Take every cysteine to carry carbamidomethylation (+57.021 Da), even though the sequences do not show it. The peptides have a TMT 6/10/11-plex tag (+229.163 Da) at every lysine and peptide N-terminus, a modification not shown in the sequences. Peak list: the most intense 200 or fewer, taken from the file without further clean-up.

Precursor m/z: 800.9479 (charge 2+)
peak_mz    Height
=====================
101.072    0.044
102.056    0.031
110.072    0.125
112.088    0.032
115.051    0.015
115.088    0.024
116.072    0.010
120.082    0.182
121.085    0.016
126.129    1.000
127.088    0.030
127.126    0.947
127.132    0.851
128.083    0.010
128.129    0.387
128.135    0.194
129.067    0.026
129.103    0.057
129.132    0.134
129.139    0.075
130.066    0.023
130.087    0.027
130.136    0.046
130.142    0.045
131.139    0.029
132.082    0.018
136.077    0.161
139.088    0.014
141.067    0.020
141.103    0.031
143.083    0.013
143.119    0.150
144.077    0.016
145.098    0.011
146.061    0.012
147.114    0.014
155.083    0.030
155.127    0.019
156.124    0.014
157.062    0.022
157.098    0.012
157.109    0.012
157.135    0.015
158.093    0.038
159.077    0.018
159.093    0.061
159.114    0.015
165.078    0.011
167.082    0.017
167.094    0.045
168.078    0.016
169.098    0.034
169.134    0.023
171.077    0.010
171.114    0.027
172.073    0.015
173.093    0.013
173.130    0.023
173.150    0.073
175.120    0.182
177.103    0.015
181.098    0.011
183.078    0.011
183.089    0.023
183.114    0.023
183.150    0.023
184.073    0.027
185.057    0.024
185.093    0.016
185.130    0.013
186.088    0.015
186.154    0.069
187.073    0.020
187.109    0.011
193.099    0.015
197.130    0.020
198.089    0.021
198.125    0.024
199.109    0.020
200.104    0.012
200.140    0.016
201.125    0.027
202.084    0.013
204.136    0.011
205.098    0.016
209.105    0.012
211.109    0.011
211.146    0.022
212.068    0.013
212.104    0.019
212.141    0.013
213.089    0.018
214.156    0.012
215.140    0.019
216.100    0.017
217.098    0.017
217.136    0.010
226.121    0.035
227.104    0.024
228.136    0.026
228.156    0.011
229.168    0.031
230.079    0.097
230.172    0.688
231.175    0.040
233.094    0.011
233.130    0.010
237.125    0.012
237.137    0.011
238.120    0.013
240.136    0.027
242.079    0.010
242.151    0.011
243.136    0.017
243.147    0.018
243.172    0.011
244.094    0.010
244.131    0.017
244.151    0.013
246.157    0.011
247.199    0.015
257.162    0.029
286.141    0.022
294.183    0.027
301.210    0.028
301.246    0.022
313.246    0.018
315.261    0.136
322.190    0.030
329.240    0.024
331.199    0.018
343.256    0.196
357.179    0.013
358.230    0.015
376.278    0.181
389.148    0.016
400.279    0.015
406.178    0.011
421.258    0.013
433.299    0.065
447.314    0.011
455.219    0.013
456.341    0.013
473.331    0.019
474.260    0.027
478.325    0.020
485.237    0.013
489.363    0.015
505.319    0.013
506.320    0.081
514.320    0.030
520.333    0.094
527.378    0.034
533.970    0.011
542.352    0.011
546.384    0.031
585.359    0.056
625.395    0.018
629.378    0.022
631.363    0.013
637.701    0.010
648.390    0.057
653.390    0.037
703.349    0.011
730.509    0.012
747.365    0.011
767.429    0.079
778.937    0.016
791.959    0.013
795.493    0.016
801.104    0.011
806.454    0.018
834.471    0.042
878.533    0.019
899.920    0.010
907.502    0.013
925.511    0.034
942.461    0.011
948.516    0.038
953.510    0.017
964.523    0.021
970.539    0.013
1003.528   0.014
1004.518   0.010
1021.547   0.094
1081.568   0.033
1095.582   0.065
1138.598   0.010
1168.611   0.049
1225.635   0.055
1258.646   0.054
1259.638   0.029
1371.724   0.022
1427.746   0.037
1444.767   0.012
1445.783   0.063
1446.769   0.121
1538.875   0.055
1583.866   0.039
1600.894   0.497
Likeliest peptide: IYFNWQSGK
Match confidence: firm
Modifications: only the fixed ones
Chemical formula: C71[13C]8H115N15[15N]2O18
Calculated monoisotopic mass: 1599.8815 Da
Precursor error: -0.2 ppm
Share of listed intensity explained: 63%
Measured neutral mass: 1599.881 Da
Matched peaks: {"101.072": "immonium Q", "120.082": "immonium F", "121.085": "immonium F M+1", "126.129": "reporter", "127.126": "reporter", "127.132": "reporter", "128.129": "reporter", "128.135": "reporter", "129.132": "reporter", "129.139": "reporter", "130.136": "reporter", "130.142": "reporter", "131.139": "reporter", "136.077": "immonium Y", "159.093": "immonium W", "230.172": "whole tag", "231.175": "whole tag M+1", "315.261": "a1", "343.256": "b1", "376.278": "y1", "433.299": "y2", "478.325": "a2", "506.320": "b2", "520.333": "y3", "625.395": "a3", "631.363": "y4-NH3", "648.390": "y4", "653.390": "b3", "767.429": "b4", "834.471": "y5", "948.516": "y6", "953.510": "b5", "1081.568": "b6", "1095.582": "y7", "1168.611": "b7", "1225.635": "b8", "1258.646": "y8", "1600.894": "precursor"}

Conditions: Sample origin: Cupriavidus necator H16. Recorded for this sample: strain: H16; material: cells. Proteins were digested with trypsin. Which instrument? Q Exactive. Note that fragments of known charge are reported as if singly charged.